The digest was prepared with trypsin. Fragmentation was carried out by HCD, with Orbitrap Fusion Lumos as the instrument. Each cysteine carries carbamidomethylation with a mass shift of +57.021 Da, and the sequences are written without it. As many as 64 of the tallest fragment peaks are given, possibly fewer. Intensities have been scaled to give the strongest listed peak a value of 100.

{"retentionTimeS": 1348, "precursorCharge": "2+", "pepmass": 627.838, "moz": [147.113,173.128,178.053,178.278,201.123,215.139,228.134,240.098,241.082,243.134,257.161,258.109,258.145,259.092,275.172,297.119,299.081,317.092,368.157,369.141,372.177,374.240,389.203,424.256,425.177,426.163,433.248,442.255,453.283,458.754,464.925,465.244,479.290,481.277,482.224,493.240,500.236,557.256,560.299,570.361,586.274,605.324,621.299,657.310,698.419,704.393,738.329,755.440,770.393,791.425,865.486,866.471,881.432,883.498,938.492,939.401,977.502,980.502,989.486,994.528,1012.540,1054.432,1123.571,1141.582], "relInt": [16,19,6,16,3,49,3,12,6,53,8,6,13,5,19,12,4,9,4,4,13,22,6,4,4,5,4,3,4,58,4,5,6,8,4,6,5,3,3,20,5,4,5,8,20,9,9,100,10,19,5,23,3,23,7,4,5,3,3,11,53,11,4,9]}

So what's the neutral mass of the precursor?
1253.661 Da, from (m/z − 1.00728) × 2.

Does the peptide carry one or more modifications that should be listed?
No modifications to list.

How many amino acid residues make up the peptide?
A total of 12 residues.

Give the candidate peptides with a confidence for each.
{"LEEQGAGPVVQK": "99%"}

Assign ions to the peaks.
147.11  y1
275.17  y2
374.24  y3
570.36  y5
698.42  y7
755.44  y8
883.50  y9
442.26  y9²⁺
1012.54  y10
1141.58  y11
243.13  b2
372.18  b3
500.24  b4
557.26  b5
881.43  b9
980.50  b10
257.16  y2-H2O
258.15  y2-NH3
866.47  y9-NH3
994.53  y10-H2O
1123.57  y11-H2O
482.22  b4-H2O
215.14  a2
228.13  internal-VQ
240.10  internal-EQ-H2O
241.08  internal-EE-H2O
258.11  internal-EQ
259.09  internal-EE
424.26  internal-PVVQ

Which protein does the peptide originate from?
Potassium channel tetramerisation domain containing 1 (Kctd1, E9Q6T9, Mus musculus), residues 265 to 276.

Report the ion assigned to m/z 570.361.
You are looking at y5 at m/z 570.361, which corresponds to the last 5 residues (PVVQK), charge 1+.